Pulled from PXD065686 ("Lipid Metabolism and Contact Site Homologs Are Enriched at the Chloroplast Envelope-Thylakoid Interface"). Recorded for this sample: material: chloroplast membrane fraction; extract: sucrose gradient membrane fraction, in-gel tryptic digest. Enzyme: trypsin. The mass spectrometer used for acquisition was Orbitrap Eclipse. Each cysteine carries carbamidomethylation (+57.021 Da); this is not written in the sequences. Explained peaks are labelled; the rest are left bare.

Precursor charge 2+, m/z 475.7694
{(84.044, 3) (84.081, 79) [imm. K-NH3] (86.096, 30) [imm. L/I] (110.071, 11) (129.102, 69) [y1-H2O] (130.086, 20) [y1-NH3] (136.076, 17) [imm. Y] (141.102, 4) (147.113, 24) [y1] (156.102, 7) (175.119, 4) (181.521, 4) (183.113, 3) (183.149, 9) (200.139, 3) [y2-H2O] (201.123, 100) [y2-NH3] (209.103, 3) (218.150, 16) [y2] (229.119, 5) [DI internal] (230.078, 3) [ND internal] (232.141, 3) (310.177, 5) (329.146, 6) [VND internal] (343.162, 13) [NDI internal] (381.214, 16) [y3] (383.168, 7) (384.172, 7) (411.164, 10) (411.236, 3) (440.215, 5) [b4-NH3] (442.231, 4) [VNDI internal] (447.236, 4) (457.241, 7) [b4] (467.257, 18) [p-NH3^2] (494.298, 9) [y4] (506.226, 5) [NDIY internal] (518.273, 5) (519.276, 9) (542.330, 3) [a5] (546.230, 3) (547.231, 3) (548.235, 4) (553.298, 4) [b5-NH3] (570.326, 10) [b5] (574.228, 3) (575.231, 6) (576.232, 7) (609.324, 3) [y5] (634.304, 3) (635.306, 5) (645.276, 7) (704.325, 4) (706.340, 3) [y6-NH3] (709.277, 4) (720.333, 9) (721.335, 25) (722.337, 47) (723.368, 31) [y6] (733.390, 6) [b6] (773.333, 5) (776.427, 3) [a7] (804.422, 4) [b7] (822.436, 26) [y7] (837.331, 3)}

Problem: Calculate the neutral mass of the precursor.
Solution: The neutral mass is 949.524 Da, from (m/z − 1.00728) × 2.

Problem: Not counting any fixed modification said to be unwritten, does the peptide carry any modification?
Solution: No, none to report.

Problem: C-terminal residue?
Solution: The residue is lysine (K).

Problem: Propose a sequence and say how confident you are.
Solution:
1) KVNDIYAK (99%)

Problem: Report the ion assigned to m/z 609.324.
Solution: The ion observed at m/z 609.324 is y5. It represents the last 5 residues (DIYAK), charge 1+.